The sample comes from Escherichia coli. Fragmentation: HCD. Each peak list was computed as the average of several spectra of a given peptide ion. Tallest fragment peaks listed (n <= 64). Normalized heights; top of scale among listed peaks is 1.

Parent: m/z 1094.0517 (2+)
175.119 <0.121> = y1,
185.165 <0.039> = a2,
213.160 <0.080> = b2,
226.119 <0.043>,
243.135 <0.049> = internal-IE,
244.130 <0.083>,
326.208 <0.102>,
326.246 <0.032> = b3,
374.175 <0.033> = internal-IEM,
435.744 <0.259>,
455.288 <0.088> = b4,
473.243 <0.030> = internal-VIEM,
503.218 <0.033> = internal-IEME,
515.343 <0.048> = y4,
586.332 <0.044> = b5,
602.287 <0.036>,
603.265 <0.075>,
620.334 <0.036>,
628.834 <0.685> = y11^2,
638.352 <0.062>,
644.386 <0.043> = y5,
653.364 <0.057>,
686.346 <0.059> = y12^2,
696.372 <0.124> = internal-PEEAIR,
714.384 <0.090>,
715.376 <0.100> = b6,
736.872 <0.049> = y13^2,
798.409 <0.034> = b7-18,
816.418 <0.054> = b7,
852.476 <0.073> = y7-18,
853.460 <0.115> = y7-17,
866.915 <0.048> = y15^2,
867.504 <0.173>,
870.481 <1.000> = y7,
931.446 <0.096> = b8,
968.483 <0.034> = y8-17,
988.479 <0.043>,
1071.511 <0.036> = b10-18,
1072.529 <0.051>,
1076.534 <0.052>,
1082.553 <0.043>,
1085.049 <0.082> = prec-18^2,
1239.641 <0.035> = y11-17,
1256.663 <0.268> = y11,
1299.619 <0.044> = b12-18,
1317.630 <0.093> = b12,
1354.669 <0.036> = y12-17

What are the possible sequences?
1. LVIEMETN[+0.9840]GTIDPEEAIRR (prob. 99%)

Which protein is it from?
DNA-directed RNA polymerase subunit alpha (rpoA, P0A7Z4), residues 201 to 219.

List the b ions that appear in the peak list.
b2, b3, b4, b5, b6, b7, b8 and b12.